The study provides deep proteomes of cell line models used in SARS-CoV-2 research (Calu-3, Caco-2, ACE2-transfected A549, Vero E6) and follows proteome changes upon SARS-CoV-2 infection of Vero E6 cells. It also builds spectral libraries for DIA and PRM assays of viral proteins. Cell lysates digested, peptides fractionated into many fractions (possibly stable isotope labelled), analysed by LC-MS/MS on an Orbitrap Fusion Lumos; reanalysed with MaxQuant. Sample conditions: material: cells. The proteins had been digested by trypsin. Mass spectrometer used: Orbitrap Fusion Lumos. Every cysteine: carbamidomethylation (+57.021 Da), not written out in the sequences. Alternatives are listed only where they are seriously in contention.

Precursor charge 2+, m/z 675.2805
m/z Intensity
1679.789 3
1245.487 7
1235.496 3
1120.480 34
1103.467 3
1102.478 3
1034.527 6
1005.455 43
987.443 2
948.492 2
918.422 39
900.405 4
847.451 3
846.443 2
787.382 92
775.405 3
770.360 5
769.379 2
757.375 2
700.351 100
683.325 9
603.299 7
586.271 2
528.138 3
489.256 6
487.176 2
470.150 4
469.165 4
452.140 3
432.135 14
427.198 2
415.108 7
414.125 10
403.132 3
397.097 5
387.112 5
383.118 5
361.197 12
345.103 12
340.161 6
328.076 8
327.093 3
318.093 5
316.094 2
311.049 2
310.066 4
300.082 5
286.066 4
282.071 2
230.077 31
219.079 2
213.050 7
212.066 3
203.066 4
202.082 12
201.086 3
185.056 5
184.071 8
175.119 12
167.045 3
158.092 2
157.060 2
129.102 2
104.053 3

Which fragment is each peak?
y1 175.119; y2 361.197; y3 489.256; y4 603.299; y5 700.351; y6 787.382; y7 918.422; y8 1005.455; y9 1120.480; y10 1235.496; b2 230.077; b3 345.103; b4 432.135; y1-NH3 158.092; y4-NH3 586.271; y5-NH3 683.325; y6-H2O 769.379; y6-NH3 770.360; y7-H2O 900.405; y8-H2O 987.443; y9-H2O 1102.478; b2-H2O 212.066; b2-NH3 213.050; b3-H2O 327.093; b3-NH3 328.076; b4-H2O 414.125; b4-NH3 415.108; a2 202.082; int. DS-H2O 185.056; int. DS 203.066; int. SM 219.079; int. DDS-H2O 300.082; int. DDS 318.093; int. PNQ 340.161; imm(M) 104.053

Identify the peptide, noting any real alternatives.
NDDSMSPNQWR
Conf.: 0.99

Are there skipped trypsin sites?
Count: 0.

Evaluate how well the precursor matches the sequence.
Compared with the calculated m/z (675.2806), the error amounts to -0.1 ppm.

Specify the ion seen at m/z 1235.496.
Peak m/z 1235.496 -> y10: the last 10 residues (DDSMSPNQWR), charge 1+.

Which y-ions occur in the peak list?
y1, y2, y3, y4, y5, y6, y7, y8, y9 and y10.